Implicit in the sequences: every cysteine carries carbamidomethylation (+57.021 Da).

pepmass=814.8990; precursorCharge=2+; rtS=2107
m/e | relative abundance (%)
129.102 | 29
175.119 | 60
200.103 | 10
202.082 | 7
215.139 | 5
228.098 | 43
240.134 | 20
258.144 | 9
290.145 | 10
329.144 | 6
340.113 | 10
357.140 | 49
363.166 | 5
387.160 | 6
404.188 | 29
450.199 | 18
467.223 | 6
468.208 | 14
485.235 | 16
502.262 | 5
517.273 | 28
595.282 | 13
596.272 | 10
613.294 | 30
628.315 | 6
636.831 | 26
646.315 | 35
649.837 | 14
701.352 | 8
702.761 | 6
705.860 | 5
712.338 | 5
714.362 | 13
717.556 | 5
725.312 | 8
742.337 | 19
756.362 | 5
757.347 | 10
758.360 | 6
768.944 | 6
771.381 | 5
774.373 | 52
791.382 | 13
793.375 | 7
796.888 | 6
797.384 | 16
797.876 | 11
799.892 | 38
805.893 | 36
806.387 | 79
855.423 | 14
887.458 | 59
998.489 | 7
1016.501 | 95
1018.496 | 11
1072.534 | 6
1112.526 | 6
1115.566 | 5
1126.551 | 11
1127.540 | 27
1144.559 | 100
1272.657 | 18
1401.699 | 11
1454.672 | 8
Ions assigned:
175.12 → y1
200.10 → a2
228.10 → b2
240.13 → int. EK-H2O
258.14 → int. EK
290.15 → y2
329.14 → a3
340.11 → b3-NH3
357.14 → b3
387.16 → y3-NH3
404.19 → y3
467.22 → b4-H2O
468.21 → b4-NH3
485.24 → b4
517.27 → y4
595.28 → b5-H2O
596.27 → b5-NH3
613.29 → b5
636.83 → y10²⁺
646.32 → y5
701.35 → y11²⁺
725.31 → b6-NH3
742.34 → b6
756.36 → y6-H2O
757.35 → y6-NH3
774.37 → y6
805.89 → p-H2O²⁺
806.39 → p-NH3²⁺
855.42 → b7
887.46 → y7
998.49 → y8-H2O
1016.50 → y8
1112.53 → b9
1126.55 → y9-H2O
1127.54 → y9-NH3
1144.56 → y9
1272.66 → y10
1401.70 → y11
1454.67 → b12
Call: [+26.0157]-SNEKQELQELNDR 85% or another sequence or form 15%
Calculated monoisotopic mass: 1627.7802 Da | Error: +2.0 ppm | Intensity explained: 80% | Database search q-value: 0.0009 | Stretches of unproven order: S1-N2

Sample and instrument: The study covers Homo sapiens and Mus musculus. Conditions of this sample: strain: hiPSC-derived induced neurons; material: induced neurons; time: 3 weeks; extract: postsynaptic density fraction. Proteins were proteolysed with trypsin. The instrument was Q Exactive, and the fragmentation method was HCD.